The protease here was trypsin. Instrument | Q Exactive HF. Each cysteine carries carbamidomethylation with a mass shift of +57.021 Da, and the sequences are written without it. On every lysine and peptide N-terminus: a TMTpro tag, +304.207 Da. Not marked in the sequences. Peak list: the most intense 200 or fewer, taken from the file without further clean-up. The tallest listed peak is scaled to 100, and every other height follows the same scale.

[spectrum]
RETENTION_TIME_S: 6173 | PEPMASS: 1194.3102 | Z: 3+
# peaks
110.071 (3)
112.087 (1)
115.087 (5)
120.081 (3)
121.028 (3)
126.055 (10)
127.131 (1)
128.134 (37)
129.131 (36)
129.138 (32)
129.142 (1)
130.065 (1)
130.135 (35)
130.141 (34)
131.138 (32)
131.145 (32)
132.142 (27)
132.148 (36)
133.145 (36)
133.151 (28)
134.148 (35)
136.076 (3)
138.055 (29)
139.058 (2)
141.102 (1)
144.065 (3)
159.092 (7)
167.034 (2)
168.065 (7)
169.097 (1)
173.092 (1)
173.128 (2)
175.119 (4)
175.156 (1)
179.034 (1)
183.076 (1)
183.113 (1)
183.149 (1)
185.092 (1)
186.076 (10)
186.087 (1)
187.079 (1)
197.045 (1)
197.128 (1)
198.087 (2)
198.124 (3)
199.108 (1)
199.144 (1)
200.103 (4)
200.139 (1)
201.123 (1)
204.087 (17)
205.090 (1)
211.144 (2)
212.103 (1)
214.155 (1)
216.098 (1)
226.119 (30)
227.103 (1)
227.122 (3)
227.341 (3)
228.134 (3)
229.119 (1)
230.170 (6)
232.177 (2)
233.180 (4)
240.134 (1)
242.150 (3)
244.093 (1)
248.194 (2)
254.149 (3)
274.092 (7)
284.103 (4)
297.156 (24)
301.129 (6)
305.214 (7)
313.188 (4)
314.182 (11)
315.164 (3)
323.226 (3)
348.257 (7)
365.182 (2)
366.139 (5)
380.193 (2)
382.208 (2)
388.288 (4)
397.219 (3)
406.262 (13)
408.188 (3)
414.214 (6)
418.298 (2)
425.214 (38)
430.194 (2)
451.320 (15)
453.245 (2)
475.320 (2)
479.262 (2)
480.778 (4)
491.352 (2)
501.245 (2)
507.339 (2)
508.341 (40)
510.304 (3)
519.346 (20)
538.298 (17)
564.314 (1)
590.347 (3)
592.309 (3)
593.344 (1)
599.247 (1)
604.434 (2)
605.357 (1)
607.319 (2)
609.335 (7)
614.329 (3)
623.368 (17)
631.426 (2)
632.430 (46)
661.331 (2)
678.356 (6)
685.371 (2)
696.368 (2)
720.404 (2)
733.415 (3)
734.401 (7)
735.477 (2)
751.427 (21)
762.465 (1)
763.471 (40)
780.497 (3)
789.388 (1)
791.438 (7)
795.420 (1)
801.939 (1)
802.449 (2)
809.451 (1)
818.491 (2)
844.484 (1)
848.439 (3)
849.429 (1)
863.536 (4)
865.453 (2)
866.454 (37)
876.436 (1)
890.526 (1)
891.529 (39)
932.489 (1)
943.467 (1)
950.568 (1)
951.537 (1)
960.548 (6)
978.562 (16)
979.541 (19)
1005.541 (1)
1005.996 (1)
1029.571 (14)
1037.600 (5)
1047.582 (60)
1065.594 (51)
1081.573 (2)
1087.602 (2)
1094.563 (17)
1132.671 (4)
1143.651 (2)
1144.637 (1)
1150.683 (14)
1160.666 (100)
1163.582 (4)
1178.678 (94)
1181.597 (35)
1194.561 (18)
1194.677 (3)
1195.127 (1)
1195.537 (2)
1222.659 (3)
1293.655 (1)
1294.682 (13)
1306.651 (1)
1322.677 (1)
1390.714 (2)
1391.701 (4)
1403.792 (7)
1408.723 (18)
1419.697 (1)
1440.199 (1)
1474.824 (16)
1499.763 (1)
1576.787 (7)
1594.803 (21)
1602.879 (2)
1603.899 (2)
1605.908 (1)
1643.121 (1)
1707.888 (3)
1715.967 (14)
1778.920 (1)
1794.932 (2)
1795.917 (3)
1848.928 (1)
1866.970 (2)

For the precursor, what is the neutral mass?
M = (m/z − 1.00728) × 3 = 3579.909 Da.

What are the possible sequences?
TILMQSSLPQAQLASIWNLSDIDQDGK (99%)

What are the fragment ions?
mz,ion
1160.666,b8-H2O
1178.678,b8
1047.582,b7-H2O
1065.594,b7
632.430,b3
763.471,b4
508.341,y2
891.529,b5
425.214,y5-NH3++
866.454,y5
128.134,tag reporter
133.145,tag reporter
129.131,tag reporter
132.148,tag reporter
1181.597,y8
134.148,tag reporter
130.135,tag reporter
130.141,tag reporter
131.145,tag reporter
131.138,tag reporter
129.138,tag reporter
226.119,internal-PQ
133.151,tag reporter
132.142,tag reporter
297.156,internal-PQA
1594.803,y11
751.427,y4
519.346,b2
979.541,y6
1408.723,y10
623.368,y3
538.298,internal-PQAQL
1094.563,y7
978.562,b6
1474.824,b11
451.320,y1
1715.967,b13
1150.683,a8
406.262,b1
1294.682,y9
1403.792,b10
734.401,y4-NH3
159.092,immonium W
305.214,cleaved tag
1576.787,y11-H2O
609.335,internal-PQAQLA
960.548,b6-H2O
301.129,internal-WN
414.214,internal-IWN
1037.600,a7
200.103,internal-QA
1391.701,y10-NH3
313.188,internal-AQL
1163.582,y8-H2O
863.536,a5
198.124,internal-PQ-CO
228.134,internal-NL
242.150,internal-QL
315.164,internal-NLS
1707.888,y12
733.415,y4-H2O
848.439,y5-H2O
227.122,internal-PQ 13C
1794.932,y13
735.477,a4
604.434,a3
1602.879,b12
173.128,internal-SL-CO
198.087,internal-QS-H2O
491.352,a2
211.144,internal-LP
501.245,internal-SIWN
1390.714,y10-H2O
430.194,internal-NLSD
129.142,tag reporter
214.155,internal-QL-CO
201.123,internal-SL
183.149,internal-LP-CO
229.119,internal-DI
605.357,y3-H2O
849.429,y5-NH3
789.388,y11-NH3++
216.098,internal-QS
244.093,internal-DQ
200.139,internal-NL-CO
1848.928,y14-NH3
950.568,a6
183.113,internal-SL-H2O
127.131,tag reporter

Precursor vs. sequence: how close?
Taking 1194.3107 as the calculated m/z, the error equals -0.4 ppm.

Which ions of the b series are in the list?
b1, b2, b3, b4, b5, b6, b7, b8, b10, b11, b12 and b13.

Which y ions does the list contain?
y1, y2, y3, y4, y5, y6, y7, y8, y9, y10, y11, y12 and y13.